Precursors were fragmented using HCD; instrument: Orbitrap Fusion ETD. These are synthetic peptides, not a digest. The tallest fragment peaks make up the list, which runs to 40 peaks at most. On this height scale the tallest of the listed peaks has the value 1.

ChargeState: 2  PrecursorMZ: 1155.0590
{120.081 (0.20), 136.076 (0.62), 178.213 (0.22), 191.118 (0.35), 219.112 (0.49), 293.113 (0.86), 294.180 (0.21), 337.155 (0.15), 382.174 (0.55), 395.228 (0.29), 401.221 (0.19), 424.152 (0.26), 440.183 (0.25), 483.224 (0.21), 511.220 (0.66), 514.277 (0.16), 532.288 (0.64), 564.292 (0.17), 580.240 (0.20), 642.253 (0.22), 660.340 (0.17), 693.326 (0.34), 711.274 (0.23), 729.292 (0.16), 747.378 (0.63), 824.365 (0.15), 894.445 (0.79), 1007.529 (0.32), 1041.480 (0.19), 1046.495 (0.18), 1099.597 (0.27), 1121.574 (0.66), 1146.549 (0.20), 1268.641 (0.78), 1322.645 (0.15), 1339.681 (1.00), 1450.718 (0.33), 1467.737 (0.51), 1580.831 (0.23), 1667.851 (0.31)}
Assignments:
294.180 y2 +FK
395.228 y3 +T
532.288 y4 +H
660.340 y5 +Q
747.378 y6 +S
894.445 y7 +F
1007.529 y8 +I
1121.574 y9 +N
1268.641 y10 +F
1339.681 y11 +A
1467.737 y12 +Q
1580.831 y13 +L
1667.851 y14 +S
219.112 b2 +AF
382.174 b3 +Y
511.220 b4 +E
642.253 b5 +M
729.292 b6 +S
1041.480 b9 +LQA
514.277 y4-H2O
1322.645 y11-NH3
1450.718 y12-NH3
711.274 b6-H2O
824.365 b7-H2O
191.118 a2
483.224 a4
1146.549 prec-NH3++
293.113 int YE
424.152 int YEM
440.183 int FYE
120.081 Imm-F
136.076 Imm-Y
Assignment: AFYEMSLQAFNIFSQHTFK
Confidence: 99%
Modified residues: none
Molecular formula: C109H153N25O29S
Calculated mass: 2308.0987 Da
Precursor mass error: +2.1 ppm
Cleavages seen: 16 of 18
Observed mass: 2308.103 Da
Residues whose order the peaks leave open: A1-F2, F18-K19